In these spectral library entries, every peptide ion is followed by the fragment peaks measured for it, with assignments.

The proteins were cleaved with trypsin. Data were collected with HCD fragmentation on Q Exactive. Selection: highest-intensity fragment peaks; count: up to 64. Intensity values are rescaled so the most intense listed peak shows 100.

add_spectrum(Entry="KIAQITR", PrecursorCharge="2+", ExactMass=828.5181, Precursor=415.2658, moz=[70.066,72.082,74.061,84.045,84.081,86.097,96.816,101.071,101.108,110.072,127.050,129.102,130.086,131.081,136.076,141.102,143.118,145.061,147.113,155.118,157.097,157.133,158.092,167.093,171.113,173.055,173.128,175.119,183.112,185.129,190.081,197.165,200.139,201.123,205.082,211.144,215.085,228.134,230.149,242.185,244.165,246.155,260.197,270.144,286.176,287.179,301.187,320.195,320.674,329.187,342.195,348.189,358.172,379.711,406.755,407.250,455.259,460.252,512.282,517.312,529.335,588.346,646.315,701.431], intensity=[27,26,10,13,68,70,5,26,7,5,9,100,10,5,11,5,18,6,20,5,5,15,7,5,8,11,12,22,5,14,5,14,19,4,7,6,7,6,17,5,7,7,5,5,5,6,10,6,6,5,8,6,7,11,14,5,7,6,6,10,16,42,8,13], ann=["","","imm T","imm Q-NH3","imm K-NH3","imm L/I","","imm Q","a1","","","","","","","","","","","","","","y1-NH3","","","","","y1","","","","","","","","","","","","b2","","","","","","","","","","","","","","","parent-NH3 2+","","","","","y4","","y5","","y6"])
Est. probability: 99%